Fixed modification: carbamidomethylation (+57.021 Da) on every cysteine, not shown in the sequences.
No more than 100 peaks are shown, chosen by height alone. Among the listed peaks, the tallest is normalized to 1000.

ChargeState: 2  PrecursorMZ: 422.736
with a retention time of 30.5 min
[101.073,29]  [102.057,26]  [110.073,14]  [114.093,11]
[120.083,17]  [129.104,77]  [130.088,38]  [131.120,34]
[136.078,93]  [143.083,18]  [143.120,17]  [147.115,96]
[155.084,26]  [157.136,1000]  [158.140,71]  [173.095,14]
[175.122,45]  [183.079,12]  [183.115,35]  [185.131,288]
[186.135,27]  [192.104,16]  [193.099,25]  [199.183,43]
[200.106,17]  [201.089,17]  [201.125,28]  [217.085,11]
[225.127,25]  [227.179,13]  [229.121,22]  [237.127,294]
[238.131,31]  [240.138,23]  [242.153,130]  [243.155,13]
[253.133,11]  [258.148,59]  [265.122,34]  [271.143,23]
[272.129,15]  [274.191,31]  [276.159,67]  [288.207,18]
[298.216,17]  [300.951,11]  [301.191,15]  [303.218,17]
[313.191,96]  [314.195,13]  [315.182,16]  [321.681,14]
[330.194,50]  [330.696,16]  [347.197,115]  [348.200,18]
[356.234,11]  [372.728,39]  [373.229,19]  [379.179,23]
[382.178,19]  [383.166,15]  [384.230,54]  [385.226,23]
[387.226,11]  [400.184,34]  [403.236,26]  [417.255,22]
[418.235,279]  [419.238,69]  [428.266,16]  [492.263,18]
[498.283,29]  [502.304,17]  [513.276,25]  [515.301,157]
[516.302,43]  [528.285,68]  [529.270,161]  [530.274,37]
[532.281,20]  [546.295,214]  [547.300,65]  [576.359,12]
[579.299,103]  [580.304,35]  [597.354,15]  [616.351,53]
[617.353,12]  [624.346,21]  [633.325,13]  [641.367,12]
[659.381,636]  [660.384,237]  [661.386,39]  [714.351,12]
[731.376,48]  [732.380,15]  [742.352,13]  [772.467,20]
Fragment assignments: 175.122 y1 +R | 288.207 y2 +I | 403.236 y3 +D | 502.304 y4 +V | 616.351 y5 +N | 731.376 y6 +D | 229.121 b2 +ID | 385.226 y3-18 | 714.351 y6-17 | 201.125 a2 | 617.353 y5+i | 732.380 y6+i
Peptide: IDNVDIR (prob. 0.45) or IDNVDLR (prob. 0.45)
Mass alone cannot separate the I and L versions.
Observed mass: 843.457 Da

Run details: Conditions of this sample: material: bacterial cells; medium: meat simulation medium; time: exponential growth phase. Peptides were generated by digestion with trypsin. Instrument: Q Exactive HF-X (fragmentation by HCD).